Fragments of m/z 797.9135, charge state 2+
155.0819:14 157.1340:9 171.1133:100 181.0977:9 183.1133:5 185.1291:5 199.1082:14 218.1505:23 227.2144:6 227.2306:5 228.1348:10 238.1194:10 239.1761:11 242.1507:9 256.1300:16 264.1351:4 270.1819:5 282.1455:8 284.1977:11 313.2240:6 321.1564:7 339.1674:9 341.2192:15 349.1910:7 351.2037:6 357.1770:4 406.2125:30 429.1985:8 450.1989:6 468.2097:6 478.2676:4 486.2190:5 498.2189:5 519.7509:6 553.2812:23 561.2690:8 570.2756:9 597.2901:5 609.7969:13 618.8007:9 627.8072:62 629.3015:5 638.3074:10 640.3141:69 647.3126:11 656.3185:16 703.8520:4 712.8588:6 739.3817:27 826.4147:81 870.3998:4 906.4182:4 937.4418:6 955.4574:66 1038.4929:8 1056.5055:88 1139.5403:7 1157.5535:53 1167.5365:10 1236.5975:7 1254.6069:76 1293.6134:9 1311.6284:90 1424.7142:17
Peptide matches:
1. VALGPTTESVSFGMAK, near certain, 99%
PTMs: none | Calculated mass: 1593.8072 Da | Precursor mass error: +3.3 ppm | Share of listed intensity explained: 87% | Observed mass: 1593.812 Da | Order not fixed by the main ion series: V1-A2, A15-K16
Explained peaks:
* 155.0819 = int GP
* 157.1340 = int AL-CO
* 171.1133 = b2
* 181.0977 = int PT-H2O
* 185.1291 = int AL
* 199.1082 = int PT
* 218.1505 = y2
* 238.1194 = int GPT-H2O
* 242.1507 = int ALG
* 256.1300 = int GPT
* 284.1977 = b3
* 313.2240 = a4
* 341.2192 = b4
* 349.1910 = y3
* 357.1770 = int GPTT
* 406.2125 = y4
* 429.1985 = int PTTE
* 519.7509 = y10-H2O²⁺
* 553.2812 = y5
* 570.2756 = y11-H2O²⁺
* 618.8007 = y12-H2O²⁺
* 627.8072 = y12²⁺
* 640.3141 = y6
* 647.3126 = y13-H2O²⁺
* 656.3185 = y13²⁺
* 703.8520 = y14-H2O²⁺
* 712.8588 = y14²⁺
* 739.3817 = y7
* 826.4147 = y8
* 937.4418 = y9-H2O
* 955.4574 = y9
* 1038.4929 = y10-H2O
* 1056.5055 = y10
* 1139.5403 = y11-H2O
* 1157.5535 = y11
* 1236.5975 = y12-H2O
* 1254.6069 = y12
* 1293.6134 = y13-H2O
* 1311.6284 = y13
* 1424.7142 = y14

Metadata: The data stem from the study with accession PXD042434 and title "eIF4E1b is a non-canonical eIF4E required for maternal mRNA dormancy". Species: Danio rerio. Proteolysis was carried out with trypsin. The data were collected using HCD fragmentation.